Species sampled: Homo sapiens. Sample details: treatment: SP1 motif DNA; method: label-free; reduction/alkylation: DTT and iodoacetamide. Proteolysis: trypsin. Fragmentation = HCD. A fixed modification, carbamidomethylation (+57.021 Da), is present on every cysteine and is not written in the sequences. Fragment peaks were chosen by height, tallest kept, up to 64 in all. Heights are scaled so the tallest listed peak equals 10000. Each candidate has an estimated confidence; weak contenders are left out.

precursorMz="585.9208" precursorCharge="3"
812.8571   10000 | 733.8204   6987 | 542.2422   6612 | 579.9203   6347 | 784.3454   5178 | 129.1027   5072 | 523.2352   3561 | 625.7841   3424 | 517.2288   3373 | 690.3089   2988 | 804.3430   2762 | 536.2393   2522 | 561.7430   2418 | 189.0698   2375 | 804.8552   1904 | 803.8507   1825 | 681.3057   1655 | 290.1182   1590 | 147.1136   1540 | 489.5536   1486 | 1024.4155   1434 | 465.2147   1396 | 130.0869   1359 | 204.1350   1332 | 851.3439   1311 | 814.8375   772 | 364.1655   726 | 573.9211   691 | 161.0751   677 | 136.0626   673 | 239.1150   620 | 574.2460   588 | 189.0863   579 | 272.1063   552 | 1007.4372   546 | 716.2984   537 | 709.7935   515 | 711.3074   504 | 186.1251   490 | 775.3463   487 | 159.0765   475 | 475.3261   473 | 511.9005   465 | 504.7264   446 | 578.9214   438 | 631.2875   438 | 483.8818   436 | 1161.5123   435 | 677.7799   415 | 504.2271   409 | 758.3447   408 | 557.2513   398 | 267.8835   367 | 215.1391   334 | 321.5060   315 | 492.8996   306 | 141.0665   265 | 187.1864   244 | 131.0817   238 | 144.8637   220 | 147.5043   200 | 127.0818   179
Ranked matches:
- MGTSEKDRPCETCGK, 0.99
PTMs: only the fixed ones
Monoisotopic mass: 1754.7386 Da
Precursor mass error: +1.1 ppm
Backbone bonds with an ion: 12 of 14
Organism: Homo sapiens
Observed mass: 1754.741 Da
Fragment assignments: {"y1-H2O+": 129.1027, "y1-NH3+": 130.0869, "int(GT-CO)": 131.0817, "int(GT-H2O)": 141.0665, "y1+": 147.1136, "int(GT)": 159.0765, "a2+": 161.0751, "y2-H2O+": 186.1251, "b2+": 189.0698, "int(TS)": 189.0863, "y2+": 204.1350, "b3-H2O+": 272.1063, "b3+": 290.1182, "y3+": 364.1655, "y4+": 465.2147, "y12+++": 489.5536, "y8++": 504.2271, "y8++ isotope": 504.7264, "y13+++": 523.2352, "y14+++": 542.2422, "y9++": 561.7430, "parent-H2O+++": 579.9203, "y10++": 625.7841, "y11-H2O++": 681.3057, "y11++": 690.3089, "y12++": 733.8204, "y13-H2O++": 775.3463, "y13++": 784.3454, "y14-H2O++": 803.8507, "y14-NH3++": 804.3430, "y14++": 812.8571, "y7+": 851.3439, "y8+": 1007.4372}